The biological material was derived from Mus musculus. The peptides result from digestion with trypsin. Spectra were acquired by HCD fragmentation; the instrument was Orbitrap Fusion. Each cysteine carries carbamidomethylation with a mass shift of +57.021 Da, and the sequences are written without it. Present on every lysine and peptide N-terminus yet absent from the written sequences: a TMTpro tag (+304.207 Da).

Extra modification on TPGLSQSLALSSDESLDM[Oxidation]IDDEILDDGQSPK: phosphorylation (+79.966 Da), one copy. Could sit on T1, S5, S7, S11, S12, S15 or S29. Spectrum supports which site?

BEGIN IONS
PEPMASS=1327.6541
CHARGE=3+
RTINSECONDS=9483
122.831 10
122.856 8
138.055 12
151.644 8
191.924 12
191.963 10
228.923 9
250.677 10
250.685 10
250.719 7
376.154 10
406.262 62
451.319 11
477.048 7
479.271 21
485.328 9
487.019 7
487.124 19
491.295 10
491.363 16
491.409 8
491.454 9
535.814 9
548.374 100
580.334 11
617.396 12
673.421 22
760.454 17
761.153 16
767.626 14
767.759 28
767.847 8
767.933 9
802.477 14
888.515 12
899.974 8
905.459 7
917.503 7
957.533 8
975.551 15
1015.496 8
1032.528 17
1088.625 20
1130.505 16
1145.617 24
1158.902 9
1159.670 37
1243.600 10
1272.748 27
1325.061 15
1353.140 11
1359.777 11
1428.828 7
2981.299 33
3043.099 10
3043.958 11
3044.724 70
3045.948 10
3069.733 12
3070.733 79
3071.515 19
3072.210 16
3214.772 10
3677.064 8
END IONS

S29 is the modified position, so the peptide reads TPGLSQSLALSSDESLDM[Oxidation]IDDEILDDGQS[Phospho]PK. Take y6 at 1015.496, y7 at 1130.505 and y8 at 1243.600: this evidence fits S29 and not S15. Checked against y6 at 1015.496, y7 at 1130.505 and y8 at 1243.600: S29 fits, no fit for S12. y7 at 1130.505, y8 at 1243.600 and b11 at 1359.777 can be explained by S29 but not by S11.

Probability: 90%
Interpreted peaks: 376.154 [LDM[Oxidation] internal], 406.262 [b1], 451.319 [y1], 548.374 [y2], 617.396 [y3-H3PO4], 673.421 [b4], 760.454 [b5], 802.477 [y5-H3PO4], 888.515 [b6], 917.503 [y6-H3PO4], 957.533 [b7-H2O], 975.551 [b7], 1015.496 [y6], 1032.528 [y7-H3PO4], 1088.625 [b8], 1130.505 [y7], 1145.617 [y8-H3PO4], 1159.670 [b9], 1243.600 [y8], 1272.748 [b10], 1359.777 [b11]